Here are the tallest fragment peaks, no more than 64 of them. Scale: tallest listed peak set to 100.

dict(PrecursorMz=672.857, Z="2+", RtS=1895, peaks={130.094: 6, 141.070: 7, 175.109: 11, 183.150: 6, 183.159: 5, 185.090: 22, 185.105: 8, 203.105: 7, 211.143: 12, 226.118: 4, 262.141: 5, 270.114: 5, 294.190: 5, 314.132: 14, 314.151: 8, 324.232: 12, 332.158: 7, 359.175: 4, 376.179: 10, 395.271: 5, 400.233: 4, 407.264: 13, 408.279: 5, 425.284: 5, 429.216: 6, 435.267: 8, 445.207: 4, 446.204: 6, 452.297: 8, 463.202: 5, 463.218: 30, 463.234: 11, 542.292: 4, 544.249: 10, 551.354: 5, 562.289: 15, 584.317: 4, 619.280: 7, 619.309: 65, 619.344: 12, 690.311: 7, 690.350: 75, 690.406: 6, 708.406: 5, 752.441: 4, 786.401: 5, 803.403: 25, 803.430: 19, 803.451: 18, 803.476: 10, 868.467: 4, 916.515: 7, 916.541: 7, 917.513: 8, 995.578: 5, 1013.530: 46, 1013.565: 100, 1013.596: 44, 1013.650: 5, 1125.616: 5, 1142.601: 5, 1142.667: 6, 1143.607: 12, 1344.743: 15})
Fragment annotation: 175.109 is a2, 183.150 is int(PL-28), 185.090 is b2-18, 203.105 is b2, 211.143 is int(PL), 262.141 is y2, 314.132 is b3-18, 324.232 is int(PLL), 332.158 is b3, 376.179 is y3, 395.271 is int(PLLA), 445.207 is y4-18, 446.204 is y4-17, 463.218 is y4, 542.292 is b5, 551.354 is int(PLLAGV), 562.289 is y5, 619.309 is y6, 690.350 is y7, 708.406 is b7-18, 786.401 is y8-17, 803.430 is y8, 916.515 is y9, 995.578 is y10-18, 1013.565 is y10, 1125.616 is y11-17, 1142.601 is y11
Peptide matches:
1. TTEPLLAGVSNDK	confident
Calculated monoisotopic mass: 1343.6933 Da; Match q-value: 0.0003

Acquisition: The study covers Arabidopsis thaliana and Zea mays. Protease for the digest: trypsin. Analysis was carried out on TripleTOF 5600.